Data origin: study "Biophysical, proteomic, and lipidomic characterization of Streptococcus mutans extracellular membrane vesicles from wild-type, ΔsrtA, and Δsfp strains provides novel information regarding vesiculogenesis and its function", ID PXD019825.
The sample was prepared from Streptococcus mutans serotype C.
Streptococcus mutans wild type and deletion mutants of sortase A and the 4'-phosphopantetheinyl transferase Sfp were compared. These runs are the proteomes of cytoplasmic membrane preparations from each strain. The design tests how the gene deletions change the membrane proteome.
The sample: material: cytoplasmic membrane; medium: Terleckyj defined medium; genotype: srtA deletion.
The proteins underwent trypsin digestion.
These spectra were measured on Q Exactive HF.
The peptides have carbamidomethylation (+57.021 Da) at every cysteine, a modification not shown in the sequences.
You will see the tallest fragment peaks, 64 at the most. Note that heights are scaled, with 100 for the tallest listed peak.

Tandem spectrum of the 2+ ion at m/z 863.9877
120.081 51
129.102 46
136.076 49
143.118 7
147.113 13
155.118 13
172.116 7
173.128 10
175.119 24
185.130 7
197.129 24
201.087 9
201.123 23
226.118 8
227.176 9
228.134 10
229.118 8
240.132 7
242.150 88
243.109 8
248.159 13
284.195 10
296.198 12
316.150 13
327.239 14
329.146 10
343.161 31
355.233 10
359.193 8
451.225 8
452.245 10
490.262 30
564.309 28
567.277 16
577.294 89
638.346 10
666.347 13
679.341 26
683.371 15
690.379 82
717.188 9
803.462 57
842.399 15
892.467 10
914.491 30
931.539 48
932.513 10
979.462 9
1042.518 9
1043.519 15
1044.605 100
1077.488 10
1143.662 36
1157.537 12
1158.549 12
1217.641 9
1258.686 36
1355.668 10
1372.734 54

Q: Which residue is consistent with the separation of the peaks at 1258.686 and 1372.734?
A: For a gap of 114.048, the match is asparagine (N), with residue mass 114.043.

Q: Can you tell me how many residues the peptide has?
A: Its length is 16 residues.

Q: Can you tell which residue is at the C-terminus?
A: Lysine (K).

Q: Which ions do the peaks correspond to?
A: 147.11: y(1) +K, 248.16: y(2) +T, 490.26: y(4) +NQ, 577.29: y(5) +S, 690.38: y(6) +L, 803.46: y(7) +I, 1044.61: y(9) +LQ, 1143.66: y(10) +V, 1258.69: y(11) +D, 1372.73: y(12) +N, 242.15: b(3) +AGL, 355.23: b(4) +L, 683.37: b(7) +NDV, 129.10: y(1)-H2O, 359.19: y(3)-NH3, 914.49: y(8)-NH3, 452.25: b(5)-NH3, 567.28: b(6)-NH3, 666.35: b(7)-NH3, 327.24: a(4), 173.13: int LS-CO, 201.12: int LS, 227.18: int LL, 228.13: int LN, 243.11: int NQ, 284.20: int GLL, 329.15: int NDV, 343.16: int LND

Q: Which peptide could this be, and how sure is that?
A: AGLLNDVLQILSNQTK, very strong, 99%

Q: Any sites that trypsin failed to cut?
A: Zero.

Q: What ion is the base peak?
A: That's y(9) at m/z 1044.605, in other words the last 9 residues (LQILSNQTK), charge 1+.